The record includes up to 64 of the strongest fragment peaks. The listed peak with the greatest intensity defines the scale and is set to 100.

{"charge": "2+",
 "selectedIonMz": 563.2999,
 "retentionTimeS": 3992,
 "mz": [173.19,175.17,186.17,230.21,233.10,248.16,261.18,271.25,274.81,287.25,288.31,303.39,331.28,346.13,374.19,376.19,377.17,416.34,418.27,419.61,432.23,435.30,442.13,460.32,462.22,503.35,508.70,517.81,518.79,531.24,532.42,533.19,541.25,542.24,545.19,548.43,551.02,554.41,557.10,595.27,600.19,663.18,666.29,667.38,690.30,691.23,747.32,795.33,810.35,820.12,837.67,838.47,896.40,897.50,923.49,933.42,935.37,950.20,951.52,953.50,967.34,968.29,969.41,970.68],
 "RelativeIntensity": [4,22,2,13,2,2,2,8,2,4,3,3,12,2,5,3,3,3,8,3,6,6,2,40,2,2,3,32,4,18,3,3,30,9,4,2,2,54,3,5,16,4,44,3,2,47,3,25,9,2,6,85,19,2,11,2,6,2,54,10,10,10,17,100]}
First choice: (tmt)-TEAC(cam)FIR, confident
Theoretical neutral mass: 1124.5851 Da
Precursor error: +0.1 ppm
Intensity explained: 55%
Backbone bonds with an ion: 6 of 6
Precursor neutral mass: 1124.585 Da
What each peak is: 175.17 -> y1, 271.25 -> y2-NH3, 303.39 -> a1, 331.28 -> b1, 418.27 -> y3-NH3, 432.23 -> a2, 435.30 -> y3, 460.32 -> b2, 503.35 -> a3, 531.24 -> b3, 532.42 -> b3 13C, 554.41 -> prec-H2O++, 595.27 -> y4, 666.29 -> y5, 667.38 -> y5 13C, 691.23 -> b4, 795.33 -> y6, 838.47 -> b5, 923.49 -> a6, 933.42 -> b6-H2O, 951.52 -> b6

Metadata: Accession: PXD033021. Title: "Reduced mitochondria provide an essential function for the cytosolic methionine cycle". Sample origin: Paratrimastix pyriformis. Sample conditions: material: cells; tmt channels: differential centrifugation subcellular fractions (LOPIT). Protein digestion was performed with trypsin. Instrument used: Orbitrap Fusion. Fragmentation used: CID. Fragment tolerance: 0.5 m/z.